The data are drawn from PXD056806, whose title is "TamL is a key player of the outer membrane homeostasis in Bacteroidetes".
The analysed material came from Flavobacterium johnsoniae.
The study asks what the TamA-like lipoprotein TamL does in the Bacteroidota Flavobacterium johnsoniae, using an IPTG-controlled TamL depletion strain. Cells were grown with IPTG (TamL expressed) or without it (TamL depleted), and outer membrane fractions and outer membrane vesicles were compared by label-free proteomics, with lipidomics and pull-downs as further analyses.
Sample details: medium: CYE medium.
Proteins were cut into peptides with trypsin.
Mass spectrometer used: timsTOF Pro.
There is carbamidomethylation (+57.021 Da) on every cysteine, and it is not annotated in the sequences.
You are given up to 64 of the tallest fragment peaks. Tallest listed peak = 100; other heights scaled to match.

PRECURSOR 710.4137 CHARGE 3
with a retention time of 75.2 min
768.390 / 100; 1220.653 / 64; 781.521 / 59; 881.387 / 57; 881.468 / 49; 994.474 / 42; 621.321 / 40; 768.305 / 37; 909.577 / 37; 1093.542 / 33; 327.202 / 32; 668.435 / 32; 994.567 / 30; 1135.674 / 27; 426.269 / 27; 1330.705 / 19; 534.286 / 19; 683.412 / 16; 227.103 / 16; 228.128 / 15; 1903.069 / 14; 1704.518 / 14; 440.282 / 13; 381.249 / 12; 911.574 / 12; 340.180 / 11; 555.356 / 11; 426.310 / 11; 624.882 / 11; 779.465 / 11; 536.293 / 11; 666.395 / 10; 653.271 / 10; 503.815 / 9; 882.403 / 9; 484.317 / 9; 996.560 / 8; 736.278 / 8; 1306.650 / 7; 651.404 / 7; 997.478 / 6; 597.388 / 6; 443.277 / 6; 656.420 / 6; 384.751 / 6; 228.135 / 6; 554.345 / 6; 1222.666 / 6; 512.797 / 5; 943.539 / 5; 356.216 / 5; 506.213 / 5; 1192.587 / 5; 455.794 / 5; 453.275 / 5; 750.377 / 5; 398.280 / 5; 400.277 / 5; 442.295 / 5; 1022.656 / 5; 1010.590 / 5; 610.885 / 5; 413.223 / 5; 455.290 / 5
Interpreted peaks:
y_5: 534.286
y_6 +S: 621.321
y_7 +F: 768.390
y_8 +L: 881.468
y_9 +L: 994.567
y_11 +PE: 1220.653
y_17: 1903.069
b_3 +IIE: 356.216
b_4 +K: 484.317
b_5 +L: 597.388
b_6 +A: 668.435
b_7 +I: 781.521
b_8 +Q: 909.577
b_8²⁺: 455.290
b_9²⁺ +P: 503.815
b_10 +E: 1135.674
b_11²⁺ +L: 624.882
y_7-H2O: 750.377
y_12-H2O: 1330.705
b_6-NH3: 651.404
internal PE: 227.103
internal LAIQ: 426.269
internal KLAI: 426.310
internal PELL: 453.275
b_8²⁺ 13C: 455.794
Likeliest peptide: IIEKLAIQPELLFSTQGTK 0.99
Molecular formula: C98H165N23O29; Matched intensity: 56%; Cleavages seen: 13 of 18; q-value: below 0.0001; Species: Flavobacterium johnsoniae; Observed mass: 2128.219 Da; Residues whose order the peaks leave open: T15-K19